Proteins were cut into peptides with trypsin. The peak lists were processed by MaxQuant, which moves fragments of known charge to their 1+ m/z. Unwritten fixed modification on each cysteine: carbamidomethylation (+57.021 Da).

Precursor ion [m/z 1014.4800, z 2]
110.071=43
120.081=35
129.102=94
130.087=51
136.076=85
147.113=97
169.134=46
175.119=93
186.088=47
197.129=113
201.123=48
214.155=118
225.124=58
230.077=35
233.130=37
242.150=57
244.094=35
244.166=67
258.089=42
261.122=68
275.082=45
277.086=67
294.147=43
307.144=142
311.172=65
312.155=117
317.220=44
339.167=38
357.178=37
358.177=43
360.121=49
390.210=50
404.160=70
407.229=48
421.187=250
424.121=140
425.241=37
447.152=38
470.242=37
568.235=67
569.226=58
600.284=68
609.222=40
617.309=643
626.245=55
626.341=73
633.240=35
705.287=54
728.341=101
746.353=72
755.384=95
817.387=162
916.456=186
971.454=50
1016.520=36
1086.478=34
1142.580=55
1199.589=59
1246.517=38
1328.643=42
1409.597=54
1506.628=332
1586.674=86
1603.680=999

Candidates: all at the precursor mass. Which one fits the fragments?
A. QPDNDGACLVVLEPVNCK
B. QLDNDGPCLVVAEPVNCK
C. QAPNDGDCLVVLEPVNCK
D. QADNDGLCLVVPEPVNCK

QLDNDGPCLVVAEPVNCK, listed as B. Series b and y, matched ions: 5 for A, 9 for B, 5 for C and 6 for D.

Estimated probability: 0.99
Fragment matches: 617.309 [y5]; 421.187 [y3]; 916.456 [y8]; 817.387 [y7]; 307.144 [y2]; 214.155 [a2]; 728.341 [y6-18]; 147.113 [y1]; 129.102 [y1-18]; 746.353 [y6]; 404.160 [y3-17]; 600.284 [y5-17]; 568.235 [b5-18]; 311.172 [internal PVN]; 569.226 [b5-17]; 225.124 [b2-17]; 242.150 [b2]; 626.245 [b6-17]; 130.087 [y1-17]; 339.167 [b3-18]; 470.242 [internal PCLV]; 357.178 [b3]